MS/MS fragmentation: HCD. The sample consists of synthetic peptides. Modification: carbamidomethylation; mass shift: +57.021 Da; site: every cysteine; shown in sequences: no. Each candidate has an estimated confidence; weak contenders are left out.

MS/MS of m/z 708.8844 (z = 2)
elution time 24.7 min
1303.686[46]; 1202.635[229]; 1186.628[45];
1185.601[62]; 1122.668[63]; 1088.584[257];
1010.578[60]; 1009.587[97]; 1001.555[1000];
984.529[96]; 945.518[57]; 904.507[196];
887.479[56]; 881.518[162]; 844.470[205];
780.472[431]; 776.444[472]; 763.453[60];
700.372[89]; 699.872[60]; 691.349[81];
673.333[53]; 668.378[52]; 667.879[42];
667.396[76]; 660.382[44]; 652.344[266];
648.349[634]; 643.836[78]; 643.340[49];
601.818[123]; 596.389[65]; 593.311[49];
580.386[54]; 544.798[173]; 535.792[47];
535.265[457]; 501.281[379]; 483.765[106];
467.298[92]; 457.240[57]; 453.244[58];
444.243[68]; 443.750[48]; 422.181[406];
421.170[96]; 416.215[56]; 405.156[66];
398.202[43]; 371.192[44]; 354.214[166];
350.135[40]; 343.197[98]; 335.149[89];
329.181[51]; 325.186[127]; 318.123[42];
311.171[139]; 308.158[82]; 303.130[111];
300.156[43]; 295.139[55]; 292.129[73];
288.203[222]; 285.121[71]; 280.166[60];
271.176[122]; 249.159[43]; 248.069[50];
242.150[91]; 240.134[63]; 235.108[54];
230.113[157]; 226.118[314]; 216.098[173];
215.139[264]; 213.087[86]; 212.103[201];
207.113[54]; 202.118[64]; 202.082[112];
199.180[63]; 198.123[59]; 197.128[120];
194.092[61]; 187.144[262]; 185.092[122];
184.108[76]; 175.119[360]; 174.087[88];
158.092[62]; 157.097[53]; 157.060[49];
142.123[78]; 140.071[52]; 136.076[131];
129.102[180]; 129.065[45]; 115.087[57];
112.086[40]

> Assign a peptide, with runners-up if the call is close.
ITNSPQKLISCR
P(correct): 99%

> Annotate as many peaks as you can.
y8+ (1001.555) | y5+ (648.349) | y6+ (776.444) | y4+ (535.265) | y3+ (422.181) | y8++ (501.281) | y1+ (175.119) | internal PQ (226.118) | y11++ (652.344) | b2+ (215.139) | a2+ (187.144) | y9+ (1088.584) | y10+ (1202.635) | y7+ (904.507) | internal TN (216.098) | y9++ (544.798) | internal PQK (354.214) | b3-H2O+ (311.171) | y10++ (601.818) | internal SP (185.092) | b2-H2O+ (197.128) | internal NS (202.082) | internal TNS (303.130) | y8-NH3+ (984.529) | internal PQKL (467.298) | precursor-NH3++ (700.372) | y2+ (335.149) | internal NS-CO (174.087) | y11-NH3++ (643.836) | internal TNS-H2O (285.121) | y7-NH3++ (444.243) | y3-NH3+ (405.156) | y10-NH3+ (1185.601) | y1-NH3+ (158.092) | precursor-H2O++ (699.872) | internal PQ-CO (198.123) | b4+ (416.215) | y7-NH3+ (887.479) | internal SP-CO (157.097) | b3+ (329.181) | internal SC (248.069) | y10-NH3++ (593.311) | y11-H2O++ (643.340) | y7-H2O++ (443.750) | y9-H2O++ (535.792) | y11+ (1303.686) | b4-H2O+ (398.202) | y2-NH3+ (318.123) | immonium R-NH3 (112.086)